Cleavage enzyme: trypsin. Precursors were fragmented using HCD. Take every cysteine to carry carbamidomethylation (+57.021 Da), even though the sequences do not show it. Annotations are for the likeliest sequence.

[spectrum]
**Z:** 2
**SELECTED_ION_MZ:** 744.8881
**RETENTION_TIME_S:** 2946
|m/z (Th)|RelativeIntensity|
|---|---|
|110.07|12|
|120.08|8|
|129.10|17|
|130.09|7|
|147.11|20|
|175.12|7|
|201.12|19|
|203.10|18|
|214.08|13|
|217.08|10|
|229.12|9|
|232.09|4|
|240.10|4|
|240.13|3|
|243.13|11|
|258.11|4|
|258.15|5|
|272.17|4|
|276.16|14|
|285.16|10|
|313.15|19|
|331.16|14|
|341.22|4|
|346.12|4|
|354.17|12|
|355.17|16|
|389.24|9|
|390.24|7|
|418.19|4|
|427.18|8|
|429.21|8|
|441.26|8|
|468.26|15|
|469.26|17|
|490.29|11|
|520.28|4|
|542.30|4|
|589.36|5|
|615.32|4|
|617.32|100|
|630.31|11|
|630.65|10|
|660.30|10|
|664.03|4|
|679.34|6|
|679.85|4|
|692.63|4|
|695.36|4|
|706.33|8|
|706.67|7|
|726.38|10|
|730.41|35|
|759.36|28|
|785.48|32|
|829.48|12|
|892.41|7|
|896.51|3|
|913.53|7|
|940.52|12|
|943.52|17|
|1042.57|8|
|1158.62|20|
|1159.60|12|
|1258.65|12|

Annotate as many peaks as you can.
* 147.11 = y1
* 520.28 = y5
* 617.32 = y6
* 730.41 = y7
* 829.48 = y8
* 943.52 = y9
* 1158.62 = y11
* 232.09 = b2
* 331.16 = b3
* 418.19 = b4
* 660.30 = b6
* 759.36 = b7
* 129.10 = y1-H2O
* 130.09 = y1-NH3
* 258.15 = y2-NH3
* 214.08 = b2-H2O
* 313.15 = b3-H2O
* 429.21 = internal VSQN

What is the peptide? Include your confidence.
[Carbamyl]-TSVSQNVIPSSAQK
Match confidence: 99%
Other contenders: none in contention

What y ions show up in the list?
y1, y5, y6, y7, y8, y9 and y11.

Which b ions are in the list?
b2, b3, b4, b6 and b7.